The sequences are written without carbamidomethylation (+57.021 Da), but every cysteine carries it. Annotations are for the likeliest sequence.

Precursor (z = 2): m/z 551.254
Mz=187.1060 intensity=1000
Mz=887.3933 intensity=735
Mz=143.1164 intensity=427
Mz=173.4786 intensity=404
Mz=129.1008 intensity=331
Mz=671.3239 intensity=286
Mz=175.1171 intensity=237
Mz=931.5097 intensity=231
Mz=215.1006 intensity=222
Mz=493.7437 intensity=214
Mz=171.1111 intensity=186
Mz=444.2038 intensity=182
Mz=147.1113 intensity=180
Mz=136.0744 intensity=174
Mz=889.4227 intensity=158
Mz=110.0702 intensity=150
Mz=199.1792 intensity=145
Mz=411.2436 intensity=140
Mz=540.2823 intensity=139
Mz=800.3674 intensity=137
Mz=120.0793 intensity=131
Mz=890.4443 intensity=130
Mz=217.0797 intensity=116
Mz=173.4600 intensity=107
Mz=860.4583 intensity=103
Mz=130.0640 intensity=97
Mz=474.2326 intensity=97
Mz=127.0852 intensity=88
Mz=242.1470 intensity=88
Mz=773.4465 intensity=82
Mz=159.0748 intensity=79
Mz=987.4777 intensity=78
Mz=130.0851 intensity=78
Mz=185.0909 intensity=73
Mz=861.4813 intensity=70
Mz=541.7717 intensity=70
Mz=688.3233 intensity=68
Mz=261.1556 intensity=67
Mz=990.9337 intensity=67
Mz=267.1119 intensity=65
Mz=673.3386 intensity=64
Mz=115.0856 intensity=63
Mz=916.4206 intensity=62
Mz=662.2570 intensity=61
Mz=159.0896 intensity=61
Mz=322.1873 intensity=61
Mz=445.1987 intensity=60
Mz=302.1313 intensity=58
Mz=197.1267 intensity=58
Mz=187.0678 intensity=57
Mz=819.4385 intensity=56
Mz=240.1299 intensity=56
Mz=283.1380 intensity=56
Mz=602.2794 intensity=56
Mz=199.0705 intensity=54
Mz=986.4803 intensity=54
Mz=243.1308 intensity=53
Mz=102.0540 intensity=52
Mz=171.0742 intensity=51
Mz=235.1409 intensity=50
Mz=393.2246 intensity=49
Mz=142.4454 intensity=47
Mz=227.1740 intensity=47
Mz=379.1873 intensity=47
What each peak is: 187.1060 a2, 887.3933 y7, 671.3239 y5, 175.1171 y1, 215.1006 b2, 493.7437 y8^2, 444.2038 y7^2, 110.0702 immonium H, 411.2436 y3, 540.2823 y4, 800.3674 y6, 217.0797 int. SE, 302.1313 b3, 199.0705 int. SE-18, 986.4803 y8, 102.0540 immonium E
ID: DVSEMEHVR
Estimated confidence: 0.99
Formula: C44H72N14O17S | Matched intensity: 43% | Bond coverage: 7 of 8 | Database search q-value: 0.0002 | Measured neutral mass: 1100.493 Da

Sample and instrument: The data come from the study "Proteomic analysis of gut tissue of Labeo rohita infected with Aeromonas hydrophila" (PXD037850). Organism: Labeo rohita. Recorded for this sample: material: intestine tissue; treatment: vehicle (PBS injection); time: 48 hours post infection. The proteins had been digested by trypsin. Instrument: Orbitrap Fusion (fragmentation by HCD).